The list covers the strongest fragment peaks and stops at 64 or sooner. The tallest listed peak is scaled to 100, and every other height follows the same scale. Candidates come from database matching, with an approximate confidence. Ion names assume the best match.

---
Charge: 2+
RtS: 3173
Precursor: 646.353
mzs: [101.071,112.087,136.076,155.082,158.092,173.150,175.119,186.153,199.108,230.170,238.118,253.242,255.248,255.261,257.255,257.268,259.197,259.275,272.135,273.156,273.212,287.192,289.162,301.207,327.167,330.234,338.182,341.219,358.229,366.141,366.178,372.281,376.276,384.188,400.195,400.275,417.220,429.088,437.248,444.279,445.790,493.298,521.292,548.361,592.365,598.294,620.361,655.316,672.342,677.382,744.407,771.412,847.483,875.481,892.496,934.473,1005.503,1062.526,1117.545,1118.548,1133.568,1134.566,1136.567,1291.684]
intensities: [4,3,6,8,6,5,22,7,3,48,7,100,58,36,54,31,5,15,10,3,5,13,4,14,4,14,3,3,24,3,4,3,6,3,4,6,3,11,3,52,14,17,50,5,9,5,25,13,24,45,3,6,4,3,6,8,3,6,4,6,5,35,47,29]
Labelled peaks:
| m/z | ion |
|---|---|
| 175.119 | y1 |
| 289.162 | y2 |
| 417.220 | y3 |
| 672.342 | y6 |
| 771.412 | y7 |
| 934.473 | y8 |
| 1005.503 | y9 |
| 287.192 | b1 |
| 358.229 | b2 |
| 521.292 | b3 |
| 620.361 | b4 |
| 677.382 | b5 |
| 875.481 | b7 |
| 158.092 | y1-NH3 |
| 272.135 | y2-NH3 |
| 400.195 | y3-NH3 |
| 598.294 | y5-NH3 |
| 655.316 | y6-NH3 |
| 259.197 | a1 |
| 330.234 | a2 |
| 493.298 | a3 |
| 592.365 | a4 |
| 847.483 | a7 |
| 327.167 | int PTQ |
| 384.188 | int GPTQ |
| 101.071 | immonium Q |
| 112.087 | immonium R-NH3 |
| 136.076 | immonium Y |
| 230.170 | tag ion |
Best match: (tmt)-GAYVGPTQNR [99%]
Calculated mass: 1290.6883 Da; Bond coverage: 8 of 9; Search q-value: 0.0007; Protein match: monoamine oxidase (A0A3Q2CV34); Location: 59-68; Species: Cyprinodon variegatus; Observed mass: 1290.691 Da

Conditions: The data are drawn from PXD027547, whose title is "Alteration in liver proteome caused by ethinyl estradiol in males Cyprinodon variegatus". The sample was taken from Cyprinodon variegatus. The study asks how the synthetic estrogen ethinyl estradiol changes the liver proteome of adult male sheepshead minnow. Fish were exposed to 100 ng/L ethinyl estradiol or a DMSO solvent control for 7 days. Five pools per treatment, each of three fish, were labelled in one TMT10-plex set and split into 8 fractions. Enzyme used for proteolysis: trypsin. The peptides were measured on LTQ Orbitrap Elite.